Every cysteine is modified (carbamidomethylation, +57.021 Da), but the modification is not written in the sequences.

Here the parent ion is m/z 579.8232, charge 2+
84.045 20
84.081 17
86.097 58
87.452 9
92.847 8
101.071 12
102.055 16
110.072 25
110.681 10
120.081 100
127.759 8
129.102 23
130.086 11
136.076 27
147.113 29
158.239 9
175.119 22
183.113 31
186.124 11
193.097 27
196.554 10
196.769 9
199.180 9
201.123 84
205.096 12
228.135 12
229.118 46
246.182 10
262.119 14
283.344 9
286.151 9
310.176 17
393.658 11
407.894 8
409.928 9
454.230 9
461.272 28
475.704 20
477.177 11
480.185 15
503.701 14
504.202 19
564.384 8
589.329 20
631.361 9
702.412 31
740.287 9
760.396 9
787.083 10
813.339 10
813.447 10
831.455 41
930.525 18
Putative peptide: EVVELQSQVK (confidence 99%)
Modifications: none
Monoisotopic mass: 1157.6292 Da
Error: +2.3 ppm
Intensity explained: 49%
Cleavages seen: 7 of 9
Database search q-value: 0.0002
Order not shown by the fragments: E1-V2, S7-Q8
Fragment ions: 84.045: imm E-H2O; 84.081: imm K-NH3; 86.097: imm L/I; 101.071: imm Q; 102.055: a(1); 129.102: y(1)-H2O; 130.086: y(1)-NH3; 147.113: y(1); 201.123: a(2); 228.135: int(QV); 229.118: b(2); 246.182: y(2); 310.176: b(3)-H2O; 461.272: y(4); 589.329: y(5); 702.412: y(6); 813.447: y(7)-H2O; 831.455: y(7); 930.525: y(8)

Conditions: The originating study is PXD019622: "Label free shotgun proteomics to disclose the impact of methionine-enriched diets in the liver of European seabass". Organism(s): Dicentrarchus labrax. Sample details: material: liver; time: 85 days of feeding. The sample was digested using trypsin. The data come from Q Exactive.